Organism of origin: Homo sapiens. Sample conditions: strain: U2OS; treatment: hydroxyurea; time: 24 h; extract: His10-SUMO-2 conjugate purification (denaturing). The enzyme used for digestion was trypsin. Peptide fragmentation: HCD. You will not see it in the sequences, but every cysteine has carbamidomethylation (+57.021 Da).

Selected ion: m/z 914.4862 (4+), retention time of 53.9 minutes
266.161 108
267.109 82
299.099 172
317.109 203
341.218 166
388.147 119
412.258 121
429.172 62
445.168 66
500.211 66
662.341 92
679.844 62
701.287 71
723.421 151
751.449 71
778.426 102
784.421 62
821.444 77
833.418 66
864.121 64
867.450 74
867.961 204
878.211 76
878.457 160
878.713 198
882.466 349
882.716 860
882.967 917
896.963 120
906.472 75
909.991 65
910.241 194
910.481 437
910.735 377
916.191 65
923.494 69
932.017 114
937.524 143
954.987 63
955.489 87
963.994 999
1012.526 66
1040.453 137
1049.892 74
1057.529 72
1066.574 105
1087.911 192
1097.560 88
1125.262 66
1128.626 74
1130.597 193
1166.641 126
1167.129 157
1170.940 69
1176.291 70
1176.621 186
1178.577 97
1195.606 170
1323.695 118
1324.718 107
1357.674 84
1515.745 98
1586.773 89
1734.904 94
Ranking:
- KHELLNSTREDLQLDKPASGVKEEWYARITK | 90%
Modified residues: none | Monoisotopic mass: 3653.9166 Da | Error: -0.2 ppm | Explained intensity: 47% | Bond coverage: 12 of 30 | Source protein: General transcription factor II-I (GTF2I, P78347) | Position in protein: 435-465 | Order not fixed by the main ion series: E3-L4, L5-T8, R9-D11, L12-D15, P17-V21, Y26-K31
Assignments: y30++++ M+2 (882.967), y30++++ M+1 (882.716), y30++++ (882.466), y15++ (867.961), prec-NH3++++ (910.241), y29+++ (1130.597), y30+++ M+1 (1176.621), y9 (1195.606), internal LLN (341.218), y7 (937.524), y20++ (1166.641), b15++ (896.963), y10 (1323.695), y16++ (932.017), b2 (266.161), y8 (1066.574), y9-NH3 (1178.577), y15 (1734.904), b11++ (662.341), b8-NH3 (906.472), y27+++ (1049.892), y6 (751.449), y30+++ (1176.291), b8 (923.494), prec-H2O++++ (909.991)